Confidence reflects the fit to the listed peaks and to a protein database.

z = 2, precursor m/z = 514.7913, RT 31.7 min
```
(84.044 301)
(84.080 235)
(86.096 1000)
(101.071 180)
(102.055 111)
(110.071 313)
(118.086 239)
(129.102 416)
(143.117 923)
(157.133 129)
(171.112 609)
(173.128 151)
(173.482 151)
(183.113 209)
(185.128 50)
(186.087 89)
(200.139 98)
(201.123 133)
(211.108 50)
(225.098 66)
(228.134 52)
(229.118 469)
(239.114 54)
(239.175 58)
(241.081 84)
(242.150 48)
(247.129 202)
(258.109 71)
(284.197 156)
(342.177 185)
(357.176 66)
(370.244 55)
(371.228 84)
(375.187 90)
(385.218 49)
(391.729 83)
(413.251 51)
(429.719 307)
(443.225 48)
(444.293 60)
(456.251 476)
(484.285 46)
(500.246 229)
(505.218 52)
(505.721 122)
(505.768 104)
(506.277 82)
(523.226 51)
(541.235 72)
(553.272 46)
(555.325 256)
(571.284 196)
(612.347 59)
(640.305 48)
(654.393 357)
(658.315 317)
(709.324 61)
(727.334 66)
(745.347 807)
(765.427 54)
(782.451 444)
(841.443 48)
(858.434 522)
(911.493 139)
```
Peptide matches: {"GLAKGQVQEV": "near certain, 99%"}
Bond coverage: 7 of 9
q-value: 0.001
Species: Homo sapiens
Neutral mass: 1027.568 Da
Stretches of unproven order: G1-L2, G5-Q6
Peak identities: {"imm E-H2O": 84.044, "imm K-NH3": 84.080, "imm L/I": 86.096, "imm Q": 101.071, "imm E": 102.055, "y1": 118.086, "a2": 143.117, "internal-LA-CO": 157.133, "b2": 171.112, "internal-LA": 185.128, "internal-GQ": 186.087, "internal-AK": 200.139, "internal-QV": 228.134, "y2-H2O": 229.118, "b3": 242.150, "y2": 247.129, "internal-QE": 258.109, "y3-H2O": 357.176, "b4": 370.244, "y3": 375.187, "internal-AKGQ": 385.218, "b8^2": 391.729, "internal-KGQV": 413.251, "b9^2": 456.251, "precursor-NH3^2": 506.277, "b6": 555.325, "b7": 654.393, "b8-NH3": 765.427, "b8": 782.451, "y8-NH3": 841.443, "b9": 911.493}

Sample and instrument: Sample species: Homo sapiens. Conditions of this sample: run type: fraction series; strain: SK-N-MC expressing HLA-A*02:01; material: cells; health: Ewing sarcoma; treatment: interferon gamma; dose: 100 IU/mL; time: 24 h; extract: HLA class I peptides (bb7.2 immunoprecipitation); fraction: 1. These peptides were analyzed without prior protease digestion. The mass spectrometer used was Orbitrap Fusion, with HCD as the fragmentation method.